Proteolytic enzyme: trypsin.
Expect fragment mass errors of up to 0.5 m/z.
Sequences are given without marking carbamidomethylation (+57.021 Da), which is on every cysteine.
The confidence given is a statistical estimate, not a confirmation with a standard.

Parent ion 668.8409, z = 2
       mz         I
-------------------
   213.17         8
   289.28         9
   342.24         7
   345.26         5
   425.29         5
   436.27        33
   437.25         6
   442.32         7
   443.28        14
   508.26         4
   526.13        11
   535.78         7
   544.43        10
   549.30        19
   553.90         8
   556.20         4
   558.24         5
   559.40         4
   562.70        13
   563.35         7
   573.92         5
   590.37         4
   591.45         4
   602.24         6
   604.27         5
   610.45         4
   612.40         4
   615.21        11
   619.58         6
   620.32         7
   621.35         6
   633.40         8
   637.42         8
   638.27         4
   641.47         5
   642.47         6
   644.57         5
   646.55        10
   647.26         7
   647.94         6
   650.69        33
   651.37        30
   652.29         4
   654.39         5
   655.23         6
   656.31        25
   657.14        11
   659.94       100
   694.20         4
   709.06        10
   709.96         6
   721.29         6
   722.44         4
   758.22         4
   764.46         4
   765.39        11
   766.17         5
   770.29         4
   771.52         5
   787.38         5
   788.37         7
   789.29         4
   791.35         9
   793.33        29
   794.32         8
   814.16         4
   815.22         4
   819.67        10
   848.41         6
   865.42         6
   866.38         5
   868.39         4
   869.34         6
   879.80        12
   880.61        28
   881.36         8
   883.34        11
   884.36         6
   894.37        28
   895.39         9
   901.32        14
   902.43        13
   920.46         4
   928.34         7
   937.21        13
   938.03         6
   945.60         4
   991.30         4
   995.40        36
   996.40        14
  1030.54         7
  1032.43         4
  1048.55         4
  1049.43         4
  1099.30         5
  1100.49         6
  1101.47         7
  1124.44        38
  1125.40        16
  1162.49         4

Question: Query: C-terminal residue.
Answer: Arginine (R)

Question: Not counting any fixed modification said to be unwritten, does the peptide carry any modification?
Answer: No modification to report.

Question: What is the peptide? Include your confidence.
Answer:
1. VLETTEDIFNR [0.99]

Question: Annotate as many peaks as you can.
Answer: 289.28 [y2], 436.27 [y3], 549.30 [y4], 793.33 [y6], 894.37 [y7], 995.40 [y8], 1124.44 [y9], 562.70 [y9++], 213.17 [b2], 342.24 [b3], 443.28 [b4], 788.37 [b7], 901.32 [b8], 1048.55 [b9], 1162.49 [b10], 647.26 [y5-NH3], 553.90 [y9-H2O++], 655.23 [b6-H2O], 770.29 [b7-H2O], 883.34 [b8-H2O], 1030.54 [b9-H2O], 659.94 [prec-H2O++], 437.25 [y3 iso1], 789.29 [b7 iso1], 794.32 [y6 iso1], 884.36 [b8-H2O iso1], 895.39 [y7 iso1], 996.40 [y8 iso1], 1125.40 [y9 iso1]

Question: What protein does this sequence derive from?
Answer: Vacuolar protein sorting-associated protein 35 (A0A8W8JX11), residues 375 to 385 (other genes whose proteins hold it: 2).

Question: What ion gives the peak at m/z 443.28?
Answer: Ion: b4. m/z: 443.28. Corresponds to the first 4 residues (VLET), charge 1+.